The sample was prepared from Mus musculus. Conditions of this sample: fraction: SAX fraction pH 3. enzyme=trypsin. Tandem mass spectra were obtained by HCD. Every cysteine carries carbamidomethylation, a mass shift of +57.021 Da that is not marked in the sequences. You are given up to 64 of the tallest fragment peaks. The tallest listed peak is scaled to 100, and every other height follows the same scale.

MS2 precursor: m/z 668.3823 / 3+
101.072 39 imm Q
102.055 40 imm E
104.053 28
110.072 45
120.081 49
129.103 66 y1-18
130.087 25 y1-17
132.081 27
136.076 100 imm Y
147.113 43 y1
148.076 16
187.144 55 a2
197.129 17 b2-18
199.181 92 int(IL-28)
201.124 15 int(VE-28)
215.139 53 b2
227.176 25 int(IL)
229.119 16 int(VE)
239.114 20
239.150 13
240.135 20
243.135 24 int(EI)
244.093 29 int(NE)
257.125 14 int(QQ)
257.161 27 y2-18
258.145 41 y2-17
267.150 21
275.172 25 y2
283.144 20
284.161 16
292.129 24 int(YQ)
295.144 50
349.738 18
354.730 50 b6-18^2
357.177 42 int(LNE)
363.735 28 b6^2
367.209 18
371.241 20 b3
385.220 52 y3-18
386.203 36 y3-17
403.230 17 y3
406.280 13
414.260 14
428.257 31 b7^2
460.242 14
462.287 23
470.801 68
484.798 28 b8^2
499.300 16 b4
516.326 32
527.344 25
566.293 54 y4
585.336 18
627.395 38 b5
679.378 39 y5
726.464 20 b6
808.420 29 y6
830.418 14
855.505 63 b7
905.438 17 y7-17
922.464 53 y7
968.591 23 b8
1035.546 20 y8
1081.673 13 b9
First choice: TLRQKVEILNELYQQK (firm, 99%)
Mods: none
Elemental formula: C89H151N25O27
Monoisotopic mass: 2002.1211 Da
Error: +2.0 ppm
Intensity explained: 71%
Cleavages seen: 14 of 15
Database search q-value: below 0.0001
Source protein: Transport and Golgi organization protein 1 homolog (Mia3, Q8BI84)
Position in protein: 1542-1557